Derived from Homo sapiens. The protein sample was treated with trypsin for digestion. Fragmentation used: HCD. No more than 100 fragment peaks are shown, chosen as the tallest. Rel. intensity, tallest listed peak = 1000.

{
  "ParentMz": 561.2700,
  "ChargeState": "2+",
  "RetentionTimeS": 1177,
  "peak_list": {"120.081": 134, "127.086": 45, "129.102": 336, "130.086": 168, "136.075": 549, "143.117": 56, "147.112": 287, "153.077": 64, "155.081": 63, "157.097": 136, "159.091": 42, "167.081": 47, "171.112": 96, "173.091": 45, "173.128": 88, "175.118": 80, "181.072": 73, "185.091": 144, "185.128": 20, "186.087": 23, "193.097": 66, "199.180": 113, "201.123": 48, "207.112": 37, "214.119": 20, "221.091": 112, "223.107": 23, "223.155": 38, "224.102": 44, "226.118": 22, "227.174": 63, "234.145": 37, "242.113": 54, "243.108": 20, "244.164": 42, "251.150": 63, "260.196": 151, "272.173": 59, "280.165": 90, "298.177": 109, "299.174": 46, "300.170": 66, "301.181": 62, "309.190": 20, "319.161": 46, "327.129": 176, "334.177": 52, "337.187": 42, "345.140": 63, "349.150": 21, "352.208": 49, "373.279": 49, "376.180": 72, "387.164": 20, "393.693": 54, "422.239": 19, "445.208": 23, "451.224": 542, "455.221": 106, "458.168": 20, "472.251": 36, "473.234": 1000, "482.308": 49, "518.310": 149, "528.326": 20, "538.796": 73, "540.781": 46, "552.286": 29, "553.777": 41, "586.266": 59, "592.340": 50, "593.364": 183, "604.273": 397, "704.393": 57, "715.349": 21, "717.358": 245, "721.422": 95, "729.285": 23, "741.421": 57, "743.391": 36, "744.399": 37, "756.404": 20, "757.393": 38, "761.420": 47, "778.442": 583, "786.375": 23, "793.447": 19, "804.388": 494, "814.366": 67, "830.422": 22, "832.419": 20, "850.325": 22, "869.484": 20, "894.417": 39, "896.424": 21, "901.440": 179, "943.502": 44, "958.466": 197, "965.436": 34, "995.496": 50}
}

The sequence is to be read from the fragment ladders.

With m/z 561.2700 and charge 2+, the precursor has a neutral mass of 1120.525 Da.

y series from the C-terminal end, starting value H2O + H+ (19.018):
y1 147.112: +128.094 = K
y3 319.161: +172.049 = a mass that would fit D + G
y4 376.180: +57.019 = G
y5 473.234: +97.054 = P
y6 604.273: +131.039 = M
y7 717.358: +113.085 = L/I
y8 804.388: +87.030 = S
y9 901.440: +97.052 = P
y10 958.466: +57.026 = G
Mass difference, last y ion to MH+: 163.07 = Y

What the steps support is YGPSLMPG[172.049 Da]K; they leave the rest open. Mass does not tell L from I, so L stands for either.

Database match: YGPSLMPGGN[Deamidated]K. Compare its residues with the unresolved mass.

172.049 Da is GN[Deamidated], whose residues add up to 172.048.
Whole peptide: calculated 1120.522 Da, measured 1120.525.

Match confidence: good
Matched peaks: 147.112 y(1) | 319.161 y(3) | 376.180 y(4) | 473.234 y(5) | 604.273 y(6) | 717.358 y(7) | 804.388 y(8) | 901.440 y(9) | 451.224 y(9)^2+ | 958.466 y(10) | 221.091 b(2) | 129.102 y(1)-18 | 130.086 y(1)-17 | 786.375 y(8)-18 | 393.693 y(8)-18^2+ | 387.164 b(4)-18 | 193.097 a(2) | 127.086 int. GP-28 | 155.081 int. GP | 157.097 int. PS-28 | 167.081 int. PS-18 | 173.128 int. SL-28 | 185.091 int. PS | 201.123 int. SL | 224.102 int. GPS-18 | 242.113 int. GPS | 280.165 int. PSL-18 | 298.177 int. PSL | 327.129 int. PGGN[Deamidated] | 136.075 immonium Y